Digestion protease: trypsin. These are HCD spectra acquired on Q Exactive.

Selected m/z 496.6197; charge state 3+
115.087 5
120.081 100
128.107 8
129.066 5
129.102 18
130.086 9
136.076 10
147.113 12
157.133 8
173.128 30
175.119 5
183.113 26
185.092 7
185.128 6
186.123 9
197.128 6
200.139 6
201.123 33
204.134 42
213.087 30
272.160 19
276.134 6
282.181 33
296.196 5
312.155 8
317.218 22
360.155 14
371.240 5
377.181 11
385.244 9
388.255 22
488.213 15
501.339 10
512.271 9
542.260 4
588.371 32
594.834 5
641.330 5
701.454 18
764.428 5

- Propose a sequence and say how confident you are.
  VTVPDFQLSLAIGK [confident]

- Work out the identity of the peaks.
  147.113,y1
204.134,y2
317.218,y3
388.255,y4
501.339,y5
588.371,y6
701.454,y7
594.834,y11²⁺
201.123,b2
512.271,b5
129.102,y1-H2O
130.086,y1-NH3
186.123,y2-H2O
183.113,b2-H2O
282.181,b3-H2O
641.330,b6-H2O
173.128,a2
157.133,int(LA-CO)
185.092,int(PD-CO)
185.128,int(LA)
197.128,int(VP)
213.087,int(PD)
272.160,int(SLA)
276.134,int(FQ)
312.155,int(VPD)
360.155,int(PDF)
385.244,int(LSLA)
488.213,int(PDFQ)
120.081,immonium F

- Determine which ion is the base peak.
  The m/z 120.081 peak is immonium F, meaning the immonium ion of phenylalanine.

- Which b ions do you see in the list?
  b2 and b5.